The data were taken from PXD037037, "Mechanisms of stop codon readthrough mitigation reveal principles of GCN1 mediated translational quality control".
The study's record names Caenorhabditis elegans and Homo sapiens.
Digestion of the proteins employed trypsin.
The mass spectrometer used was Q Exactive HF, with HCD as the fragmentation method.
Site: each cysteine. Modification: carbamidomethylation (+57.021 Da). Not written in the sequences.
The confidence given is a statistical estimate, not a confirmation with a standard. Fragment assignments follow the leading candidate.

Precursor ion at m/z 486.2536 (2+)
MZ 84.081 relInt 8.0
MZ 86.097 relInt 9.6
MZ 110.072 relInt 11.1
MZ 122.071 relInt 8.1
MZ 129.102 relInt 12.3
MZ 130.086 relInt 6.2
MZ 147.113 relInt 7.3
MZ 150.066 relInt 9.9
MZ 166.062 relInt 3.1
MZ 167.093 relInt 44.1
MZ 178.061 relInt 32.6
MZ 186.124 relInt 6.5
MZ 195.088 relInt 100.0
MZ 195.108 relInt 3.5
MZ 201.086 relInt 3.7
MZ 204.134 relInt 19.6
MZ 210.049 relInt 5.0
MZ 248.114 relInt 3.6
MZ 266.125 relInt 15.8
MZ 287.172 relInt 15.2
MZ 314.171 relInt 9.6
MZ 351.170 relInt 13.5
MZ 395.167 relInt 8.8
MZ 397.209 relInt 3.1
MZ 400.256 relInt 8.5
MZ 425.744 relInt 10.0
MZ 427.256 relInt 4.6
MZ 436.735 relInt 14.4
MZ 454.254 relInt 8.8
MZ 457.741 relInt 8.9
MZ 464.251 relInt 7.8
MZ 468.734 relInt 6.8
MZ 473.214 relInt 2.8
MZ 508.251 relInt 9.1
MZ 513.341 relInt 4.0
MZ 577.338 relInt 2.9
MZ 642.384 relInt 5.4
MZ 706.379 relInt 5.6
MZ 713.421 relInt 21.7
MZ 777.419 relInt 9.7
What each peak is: 147.113 y1, 204.134 y2, 351.170 y3, 464.251 y4, 577.338 y5, 706.379 y6, 777.419 y7, 457.741 y8 2+, 195.088 b2, 266.125 b3, 395.167 b4, 508.251 b5, 129.102 y1-H2O, 130.086 y1-NH3, 186.124 y2-H2O, 287.172 y3-CH4SO, 400.256 y4-CH4SO, 513.341 y5-CH4SO, 642.384 y6-CH4SO, 713.421 y7-CH4SO, 425.744 y8-CH4SO 2+, 248.114 b3-H2O, 167.093 a2, 454.254 precursor-CH4SO 2+, 201.086 internal-AE, 314.171 internal-AEI, 427.256 internal-AEIL, 84.081 immonium K-NH3, 86.097 immonium L/I, 110.072 immonium H
ID: GHAEILM(ox)GK [99%]
Modifications: oxidation on M7
Elemental formula: C41H70N12O13S
Share of listed intensity explained: 82%
Taxon: Caenorhabditis elegans